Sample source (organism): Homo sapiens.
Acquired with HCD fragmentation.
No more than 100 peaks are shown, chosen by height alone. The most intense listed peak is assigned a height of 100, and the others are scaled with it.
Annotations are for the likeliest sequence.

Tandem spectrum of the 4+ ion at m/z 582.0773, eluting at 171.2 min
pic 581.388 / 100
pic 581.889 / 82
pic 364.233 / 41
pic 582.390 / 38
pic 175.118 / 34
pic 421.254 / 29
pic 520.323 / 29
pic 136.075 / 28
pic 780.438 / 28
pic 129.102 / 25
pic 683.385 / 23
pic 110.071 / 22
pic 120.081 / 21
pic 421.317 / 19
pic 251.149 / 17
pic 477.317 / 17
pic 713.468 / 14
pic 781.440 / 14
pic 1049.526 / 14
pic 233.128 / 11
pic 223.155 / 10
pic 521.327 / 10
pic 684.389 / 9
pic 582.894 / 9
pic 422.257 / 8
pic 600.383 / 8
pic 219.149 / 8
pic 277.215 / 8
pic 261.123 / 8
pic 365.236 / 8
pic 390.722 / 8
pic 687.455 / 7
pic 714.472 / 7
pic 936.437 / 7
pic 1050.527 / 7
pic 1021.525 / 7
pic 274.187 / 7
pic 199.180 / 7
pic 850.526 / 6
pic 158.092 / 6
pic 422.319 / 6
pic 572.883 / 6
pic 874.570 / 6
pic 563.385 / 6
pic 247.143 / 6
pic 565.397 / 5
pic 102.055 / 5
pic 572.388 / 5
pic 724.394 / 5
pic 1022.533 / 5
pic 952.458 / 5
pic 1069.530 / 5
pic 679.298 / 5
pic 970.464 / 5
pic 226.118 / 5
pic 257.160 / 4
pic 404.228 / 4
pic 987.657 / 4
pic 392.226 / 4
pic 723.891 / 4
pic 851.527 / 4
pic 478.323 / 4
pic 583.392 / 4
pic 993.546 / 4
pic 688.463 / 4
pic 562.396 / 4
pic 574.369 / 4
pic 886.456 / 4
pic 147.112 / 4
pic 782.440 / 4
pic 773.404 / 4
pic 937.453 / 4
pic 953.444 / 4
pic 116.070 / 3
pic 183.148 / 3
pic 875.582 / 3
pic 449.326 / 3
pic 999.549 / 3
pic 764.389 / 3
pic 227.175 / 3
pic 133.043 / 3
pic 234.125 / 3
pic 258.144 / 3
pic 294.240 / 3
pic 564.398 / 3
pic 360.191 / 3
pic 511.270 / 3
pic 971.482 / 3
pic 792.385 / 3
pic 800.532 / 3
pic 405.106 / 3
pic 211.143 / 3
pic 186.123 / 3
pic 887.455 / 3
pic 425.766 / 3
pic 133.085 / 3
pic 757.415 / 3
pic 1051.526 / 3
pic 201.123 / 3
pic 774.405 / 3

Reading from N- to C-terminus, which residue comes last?
The residue is arginine (R).

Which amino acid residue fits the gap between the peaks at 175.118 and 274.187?
The spacing of 99.069 matches valine (V), whose residue mass is 99.068.

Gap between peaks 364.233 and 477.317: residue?
Gap 113.084: leucine or isoleucine (L/I), residue mass 113.084.

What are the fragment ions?
ion	m/z
y1	175.118
y2	274.187
y3	421.254
y4	520.323
y5	683.385
y6	780.438
y6(2+)	390.722
y8	993.546
b2	227.175
b3	364.233
b4	477.317
b5	574.369
b6	687.455
b7	800.532
b12(2+)	723.891
y1-NH3	158.092
y2-NH3	257.160
y3-NH3	404.228
a2	199.180
int. LP-CO	183.148
int. LP	211.143
int. VF-CO	219.149
int. LH-CO	223.155
int. PY-CO	233.128
int. VF	247.143
int. LH	251.149
int. PY	261.123
int. VPY	360.191
int. C(+57.02)ED	405.106
Imm-E	102.055
Imm-H	110.071
Imm-F	120.081
Imm-C(cam)	133.043
Imm-Y	136.075
b3+i	365.236
y3+i	422.257
b4+i	478.323
y4+i	521.327
y5+i	684.389
b6+i	688.463
b12(2+)+i	724.394
y6+i	781.440
y6+2i	782.440

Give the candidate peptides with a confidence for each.
ILHLPLLC(+57.02)EDKNVPYVFVR
Conf.: high
Alternatives: n/a

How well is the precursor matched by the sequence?
The computed m/z is 582.0752; the error is therefore +3.7 ppm.

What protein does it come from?
NHP2-like protein 1 (SNU13, P55769), residues 66 to 84.